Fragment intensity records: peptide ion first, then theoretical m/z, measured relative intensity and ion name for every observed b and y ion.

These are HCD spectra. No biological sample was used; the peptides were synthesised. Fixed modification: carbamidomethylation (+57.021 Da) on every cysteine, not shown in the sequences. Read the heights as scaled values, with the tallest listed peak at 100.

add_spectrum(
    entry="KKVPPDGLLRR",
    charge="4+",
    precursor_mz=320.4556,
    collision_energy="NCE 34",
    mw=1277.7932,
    peakList={
    129.102: (40, "b_2²⁺"),
    175.119: (48, "y_1"),
    222.656: (2, "y_3²⁺"),
    227.163: (3, "b_4²⁺"),
    257.197: (5, "b_2"),
    276.168: (1, "y_7³⁺"),
    279.198: (4, "y_4²⁺"),
    307.708: (100, "y_5²⁺"),
    308.519: (2, "y_8³⁺"),
    331.220: (1, "y_2"),
    356.266: (11, "b_3"),
    365.222: (61, "y_6²⁺"),
    413.748: (50, "y_7²⁺"),
    444.304: (3, "y_3"),
    453.318: (1, "b_4"),
    462.275: (4, "y_8²⁺"),
    614.410: (4, "y_5"),
    729.437: (3, "y_6")
}
)

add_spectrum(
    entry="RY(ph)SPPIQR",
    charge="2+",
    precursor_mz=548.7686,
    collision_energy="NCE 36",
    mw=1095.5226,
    peakList={
    175.119: (100, "y_1"),
    292.615: (31, "b_4²⁺"),
    303.178: (21, "y_2"),
    305.687: (2, "y_5²⁺"),
    341.141: (14, "b_5²⁺"),
    397.683: (1, "b_6²⁺"),
    400.138: (10, "b_2"),
    416.262: (3, "y_3"),
    487.170: (59, "b_3"),
    513.314: (18, "y_4"),
    584.223: (11, "b_4"),
    610.367: (48, "y_5"),
    681.276: (5, "b_5"),
    697.399: (28, "y_6"),
    794.360: (77, "b_6"),
    922.418: (47, "b_7"),
    940.429: (32, "y_7")
}
)

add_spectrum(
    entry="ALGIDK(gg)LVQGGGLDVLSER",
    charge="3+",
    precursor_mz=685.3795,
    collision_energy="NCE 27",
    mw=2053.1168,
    peakList={
    175.119: (14, "y_1"),
    185.128: (61, "b_2"),
    242.150: (39, "b_3"),
    304.162: (6, "y_2"),
    355.234: (11, "b_4"),
    391.194: (41, "y_3"),
    416.232: (2, "y_7²⁺"),
    444.743: (2, "y_8²⁺"),
    462.779: (6, "b_8²⁺"),
    470.261: (5, "b_5"),
    473.254: (2, "y_9²⁺"),
    501.764: (4, "y_10²⁺"),
    504.278: (57, "y_4"),
    526.809: (3, "b_9²⁺"),
    555.319: (2, "b_10²⁺"),
    565.794: (9, "y_11²⁺"),
    603.346: (39, "y_5"),
    612.341: (4, "b_12²⁺"),
    615.328: (4, "y_12²⁺"),
    712.399: (11, "b_6"),
    718.373: (80, "y_6"),
    726.396: (3, "b_14²⁺"),
    792.939: (5, "y_14²⁺"),
    825.483: (28, "b_7"),
    831.457: (11, "y_7"),
    832.473: (11, "b_16²⁺"),
    850.452: (12, "y_15²⁺"),
    888.479: (25, "y_8"),
    924.551: (32, "b_8"),
    940.510: (5, "b_18²⁺"),
    945.500: (31, "y_9"),
    1002.521: (100, "y_10"),
    1052.610: (6, "b_9"),
    1130.580: (40, "y_11"),
    1166.653: (3, "b_11"),
    1223.674: (3, "b_12"),
    1229.648: (10, "y_12"),
    1342.733: (5, "y_13")
}
)

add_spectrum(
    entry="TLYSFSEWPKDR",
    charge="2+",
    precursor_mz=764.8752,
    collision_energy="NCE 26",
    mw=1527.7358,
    peakList={
    175.119: (19, "y_1"),
    215.139: (59, "b_2"),
    290.146: (6, "y_2"),
    378.202: (16, "b_3"),
    418.241: (3, "y_3"),
    465.234: (12, "b_4"),
    515.294: (63, "y_4"),
    532.762: (9, "y_8²⁺"),
    576.278: (31, "y_9²⁺"),
    612.303: (4, "b_5"),
    657.809: (100, "y_10²⁺"),
    699.335: (2, "b_6"),
    701.373: (39, "y_5"),
    714.351: (10, "y_11²⁺"),
    828.377: (4, "b_7"),
    830.416: (21, "y_6"),
    917.448: (57, "y_7"),
    1014.457: (4, "b_8"),
    1064.516: (31, "y_8"),
    1151.548: (47, "y_9"),
    1314.611: (34, "y_10"),
    1354.631: (5, "b_11")
}
)

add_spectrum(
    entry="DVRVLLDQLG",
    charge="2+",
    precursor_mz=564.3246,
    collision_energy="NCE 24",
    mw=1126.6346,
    peakList={
    189.123: (42, "y_2"),
    215.103: (4, "b_2"),
    317.182: (5, "y_3"),
    348.724: (2, "b_6²⁺"),
    371.204: (7, "b_3"),
    406.237: (18, "b_7²⁺"),
    432.209: (6, "y_4"),
    470.272: (58, "b_4"),
    526.809: (26, "b_9²⁺"),
    545.293: (4, "y_5"),
    583.356: (26, "b_5"),
    696.440: (35, "b_6"),
    811.467: (19, "b_7"),
    913.547: (1, "y_8"),
    939.526: (100, "b_8")
}
)

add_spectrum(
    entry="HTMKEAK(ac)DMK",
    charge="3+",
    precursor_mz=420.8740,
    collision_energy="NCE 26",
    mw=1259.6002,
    peakList={
    147.113: (25, "y_1"),
    239.114: (19, "b_2"),
    278.153: (92, "y_2"),
    282.147: (1, "y_4²⁺"),
    314.150: (8, "b_5²⁺"),
    317.665: (2, "y_5²⁺"),
    349.668: (3, "b_6²⁺"),
    370.154: (4, "b_3"),
    393.180: (7, "y_3"),
    434.721: (8, "b_7²⁺"),
    446.234: (7, "y_7²⁺"),
    492.234: (100, "b_8²⁺"),
    498.249: (4, "b_4"),
    511.754: (6, "y_8²⁺"),
    557.755: (7, "b_9²⁺"),
    562.278: (20, "y_9²⁺"),
    563.286: (13, "y_4"),
    627.292: (2, "b_5"),
    634.323: (19, "y_5"),
    698.329: (3, "b_6"),
    763.365: (12, "y_6"),
    891.460: (5, "y_7"),
    983.461: (2, "b_8")
}
)

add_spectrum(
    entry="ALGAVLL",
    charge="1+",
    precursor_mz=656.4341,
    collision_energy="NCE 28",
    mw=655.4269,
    peakList={
    185.128: (2, "b_2"),
    242.150: (1, "b_3"),
    245.186: (9, "y_2"),
    412.255: (100, "b_5"),
    415.292: (2, "y_4"),
    472.313: (6, "y_5"),
    525.340: (59, "b_6"),
    585.397: (1, "y_6")
}
)

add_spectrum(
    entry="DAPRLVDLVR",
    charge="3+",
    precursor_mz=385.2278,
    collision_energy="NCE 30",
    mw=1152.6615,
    peakList={
    175.119: (12, "y_1"),
    187.071: (8, "b_2"),
    274.187: (6, "y_2"),
    387.271: (17, "y_3"),
    435.780: (3, "y_7²⁺"),
    440.225: (2, "b_4"),
    484.306: (100, "y_8²⁺"),
    502.298: (16, "y_4"),
    519.825: (3, "y_9²⁺"),
    553.309: (3, "b_5"),
    601.367: (3, "y_5"),
    714.451: (5, "y_6")
}
)

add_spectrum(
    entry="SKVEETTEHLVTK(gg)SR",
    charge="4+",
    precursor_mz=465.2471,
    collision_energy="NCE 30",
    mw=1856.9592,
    peakList={
    175.119: (25, "y_1"),
    216.134: (83, "b_2"),
    222.626: (5, "b_4²⁺"),
    262.151: (78, "y_2"),
    287.148: (9, "b_5²⁺"),
    303.172: (18, "y_4²⁺"),
    315.203: (37, "b_3"),
    337.671: (8, "b_6²⁺"),
    429.233: (7, "y_10³⁺"),
    444.245: (51, "b_4"),
    477.778: (55, "y_7²⁺"),
    504.289: (36, "y_3"),
    521.246: (56, "b_9²⁺"),
    542.299: (28, "y_8²⁺"),
    573.288: (40, "b_5"),
    577.788: (43, "b_10²⁺"),
    592.823: (77, "y_9²⁺"),
    605.337: (100, "y_4"),
    627.322: (27, "b_11²⁺"),
    643.347: (73, "y_10²⁺"),
    704.405: (59, "y_5"),
    707.868: (39, "y_11²⁺"),
    772.389: (30, "y_12²⁺"),
    775.383: (10, "b_7"),
    817.489: (43, "y_6"),
    904.426: (12, "b_8"),
    1041.485: (8, "b_9")
}
)

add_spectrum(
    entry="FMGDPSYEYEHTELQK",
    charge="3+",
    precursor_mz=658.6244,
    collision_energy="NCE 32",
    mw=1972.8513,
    peakList={
    147.113: (17, "y_1"),
    275.171: (8, "y_2"),
    279.116: (24, "b_2"),
    336.138: (6, "b_3"),
    388.255: (10, "y_3"),
    451.165: (8, "b_4"),
    517.298: (6, "y_4"),
    524.259: (3, "y_8²⁺"),
    588.780: (1, "y_9²⁺"),
    618.346: (11, "y_5"),
    670.312: (13, "y_10²⁺"),
    713.828: (13, "y_11²⁺"),
    755.405: (17, "y_6"),
    762.354: (100, "y_12²⁺"),
    819.868: (6, "y_13²⁺"),
    848.378: (28, "y_14²⁺"),
    884.447: (13, "y_7"),
    913.899: (6, "y_15²⁺"),
    1047.510: (21, "y_8"),
    1176.553: (16, "y_9"),
    1339.616: (10, "y_10"),
    1426.649: (8, "y_11"),
    1523.701: (1, "y_12")
}
)

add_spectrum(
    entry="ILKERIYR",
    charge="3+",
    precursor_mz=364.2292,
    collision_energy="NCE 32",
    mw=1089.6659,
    peakList={
    175.119: (17, "y_1"),
    304.187: (9, "y_4²⁺"),
    338.182: (3, "y_2"),
    368.709: (10, "y_5²⁺"),
    432.756: (63, "y_6²⁺"),
    451.266: (5, "y_3"),
    489.298: (100, "y_7²⁺")
}
)